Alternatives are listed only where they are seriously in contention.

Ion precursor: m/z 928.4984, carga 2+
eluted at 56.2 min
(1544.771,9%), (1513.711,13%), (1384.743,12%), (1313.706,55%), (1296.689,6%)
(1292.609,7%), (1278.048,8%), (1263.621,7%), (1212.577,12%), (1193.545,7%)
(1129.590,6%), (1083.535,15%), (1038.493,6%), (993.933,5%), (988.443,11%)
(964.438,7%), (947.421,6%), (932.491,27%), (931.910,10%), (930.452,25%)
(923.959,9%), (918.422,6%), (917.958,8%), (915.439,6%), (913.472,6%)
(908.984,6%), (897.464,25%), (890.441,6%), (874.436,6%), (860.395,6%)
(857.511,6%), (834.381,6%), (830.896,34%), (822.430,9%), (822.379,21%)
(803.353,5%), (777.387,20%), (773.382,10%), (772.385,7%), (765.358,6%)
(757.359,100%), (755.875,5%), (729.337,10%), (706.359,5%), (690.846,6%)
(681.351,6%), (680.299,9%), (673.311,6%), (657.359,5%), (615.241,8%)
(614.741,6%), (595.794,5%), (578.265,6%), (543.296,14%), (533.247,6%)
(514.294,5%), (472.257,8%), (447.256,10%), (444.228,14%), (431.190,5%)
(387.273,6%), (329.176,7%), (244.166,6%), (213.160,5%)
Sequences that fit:
  VLVC(cam)APSNSALDEIVLR 90%
Elemental formula: C80H138N22O26S | Calculated monoisotopic mass: 1854.9873 Da | Mass error: -2.7 ppm | Matched intensity: 19% | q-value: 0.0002 | Precursor neutral mass: 1854.982 Da
Peaks accounted for:
(1544.771,9%) = y14, (1513.711,13%) = unassigned, (1384.743,12%) = y13, (1313.706,55%) = y12, (1296.689,6%) = y12-NH3
(1292.609,7%) = unassigned, (1278.048,8%) = unassigned, (1263.621,7%) = unassigned, (1212.577,12%) = unassigned, (1193.545,7%) = unassigned
(1129.590,6%) = unassigned, (1083.535,15%) = unassigned, (1038.493,6%) = unassigned, (993.933,5%) = unassigned, (988.443,11%) = unassigned
(964.438,7%) = unassigned, (947.421,6%) = unassigned, (932.491,27%) = unassigned, (931.910,10%) = unassigned, (930.452,25%) = unassigned
(923.959,9%) = unassigned, (918.422,6%) = unassigned, (917.958,8%) = unassigned, (915.439,6%) = unassigned, (913.472,6%) = unassigned
(908.984,6%) = unassigned, (897.464,25%) = unassigned, (890.441,6%) = unassigned, (874.436,6%) = unassigned, (860.395,6%) = unassigned
(857.511,6%) = y7, (834.381,6%) = unassigned, (830.896,34%) = unassigned, (822.430,9%) = y15²⁺, (822.379,21%) = unassigned
(803.353,5%) = unassigned, (777.387,20%) = unassigned, (773.382,10%) = unassigned, (772.385,7%) = unassigned, (765.358,6%) = unassigned
(757.359,100%) = unassigned, (755.875,5%) = unassigned, (729.337,10%) = unassigned, (706.359,5%) = unassigned, (690.846,6%) = unassigned
(681.351,6%) = unassigned, (680.299,9%) = unassigned, (673.311,6%) = unassigned, (657.359,5%) = y12²⁺, (615.241,8%) = unassigned
(614.741,6%) = unassigned, (595.794,5%) = unassigned, (578.265,6%) = unassigned, (543.296,14%) = b5, (533.247,6%) = unassigned
(514.294,5%) = unassigned, (472.257,8%) = b4, (447.256,10%) = unassigned, (444.228,14%) = unassigned, (431.190,5%) = unassigned
(387.273,6%) = y3, (329.176,7%) = unassigned, (244.166,6%) = unassigned, (213.160,5%) = b2

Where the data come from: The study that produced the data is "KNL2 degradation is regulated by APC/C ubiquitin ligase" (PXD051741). The sample originates from Arabidopsis thaliana. Conditions of this sample: extract: IgG bead affinity purification, in-gel tryptic digest. Digestion was done with trypsin. Source instrument: maXis.